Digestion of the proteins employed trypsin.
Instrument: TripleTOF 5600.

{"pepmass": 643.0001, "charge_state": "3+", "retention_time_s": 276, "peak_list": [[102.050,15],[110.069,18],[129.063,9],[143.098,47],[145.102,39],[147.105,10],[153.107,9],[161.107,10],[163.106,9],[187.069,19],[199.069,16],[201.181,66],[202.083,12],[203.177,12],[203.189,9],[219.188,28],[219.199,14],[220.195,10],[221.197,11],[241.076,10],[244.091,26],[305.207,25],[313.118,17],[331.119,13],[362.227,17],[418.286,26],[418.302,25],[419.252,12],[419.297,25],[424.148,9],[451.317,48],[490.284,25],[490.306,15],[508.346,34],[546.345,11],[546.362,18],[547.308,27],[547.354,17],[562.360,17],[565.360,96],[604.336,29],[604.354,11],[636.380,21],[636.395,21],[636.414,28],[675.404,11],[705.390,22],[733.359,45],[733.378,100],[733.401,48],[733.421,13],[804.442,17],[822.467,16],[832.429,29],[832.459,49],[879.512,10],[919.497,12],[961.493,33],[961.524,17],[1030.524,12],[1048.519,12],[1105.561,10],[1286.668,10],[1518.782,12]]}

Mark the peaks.
ion	m/z
y1	451.317
y2	508.346
y3	565.360
y4	636.395
y6	822.467
b2	419.252
b3	490.284
b4	547.308
b5	604.336
b6	733.378
b7	832.459
b8	961.493
b9	1048.519
b10	1105.561
y3-H2O	547.354
y6-H2O	804.442
b9-H2O	1030.524
internal SGG	202.083
internal GGE	244.091

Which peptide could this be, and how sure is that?
(itraq8)-GGAGGEVESGGEAGGK(itraq8) (confidence 99%)

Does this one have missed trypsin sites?
The peptide contains none.

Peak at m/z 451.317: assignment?
m/z: 451.317 | Ion: y1 | Description: the last residue (K), charge 1+